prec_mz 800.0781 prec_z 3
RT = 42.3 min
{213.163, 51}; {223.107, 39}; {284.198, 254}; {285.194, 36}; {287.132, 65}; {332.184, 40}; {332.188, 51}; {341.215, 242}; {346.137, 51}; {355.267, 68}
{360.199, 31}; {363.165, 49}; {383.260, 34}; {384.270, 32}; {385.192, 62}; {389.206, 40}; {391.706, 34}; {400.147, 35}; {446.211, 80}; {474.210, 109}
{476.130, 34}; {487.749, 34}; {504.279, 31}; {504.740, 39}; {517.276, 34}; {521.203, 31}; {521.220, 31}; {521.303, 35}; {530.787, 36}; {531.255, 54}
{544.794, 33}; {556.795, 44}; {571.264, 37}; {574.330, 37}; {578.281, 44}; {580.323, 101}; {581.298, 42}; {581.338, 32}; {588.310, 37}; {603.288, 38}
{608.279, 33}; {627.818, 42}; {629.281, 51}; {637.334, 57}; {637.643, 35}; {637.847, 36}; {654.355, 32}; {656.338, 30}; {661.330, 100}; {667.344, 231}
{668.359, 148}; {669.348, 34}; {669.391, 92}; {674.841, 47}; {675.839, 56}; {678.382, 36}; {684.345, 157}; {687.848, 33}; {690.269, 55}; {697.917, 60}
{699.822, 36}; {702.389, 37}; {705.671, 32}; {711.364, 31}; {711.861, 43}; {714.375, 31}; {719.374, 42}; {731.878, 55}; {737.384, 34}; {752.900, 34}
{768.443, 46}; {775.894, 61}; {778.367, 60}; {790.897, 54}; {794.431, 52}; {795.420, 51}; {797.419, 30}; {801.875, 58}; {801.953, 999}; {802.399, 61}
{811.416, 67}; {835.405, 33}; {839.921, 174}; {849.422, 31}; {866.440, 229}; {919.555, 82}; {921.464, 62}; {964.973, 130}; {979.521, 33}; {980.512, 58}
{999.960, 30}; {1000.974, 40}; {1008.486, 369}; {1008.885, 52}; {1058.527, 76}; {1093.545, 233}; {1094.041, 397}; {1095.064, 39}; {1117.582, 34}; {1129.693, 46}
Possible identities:
- VIAVSSYGANKEEALAQSFTNAK	secure
Modifications: none
Molecular formula: C105H168N28O36
Calculated monoisotopic mass: 2397.2176 Da
Mass error: -2.1 ppm
Share of listed intensity explained: 37%
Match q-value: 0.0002
Protein match: Phosphoribosylamine--glycine ligase (purD, A0A858XTI4)
Species: Phocaeicola dorei
Observed mass: 2397.212 Da
Interpreted peaks:
213.163  b2
284.198  b3
332.188  y3
363.165  internal-QSF
383.260  b4
389.206  y7-H2O++
517.276  y10-NH3++
581.298  y11-H2O++
667.344  y6
674.841  b13++
702.389  b7-H2O
775.894  y14++
778.367  y7-NH3
802.399  y15-H2O++
811.416  y15++
839.921  y16++
849.422  y8-NH3
866.440  y8
921.464  y17++
964.973  y18++
979.521  y9
999.960  y19-NH3++
1008.486  y19++
1093.545  y21++
1094.041  y21++ 13C

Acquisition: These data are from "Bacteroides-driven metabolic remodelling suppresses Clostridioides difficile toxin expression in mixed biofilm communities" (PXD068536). The sample was obtained from Phocaeicola dorei CL02T00C15. Proteins were proteolysed with trypsin. MS instrument: timsTOF Pro.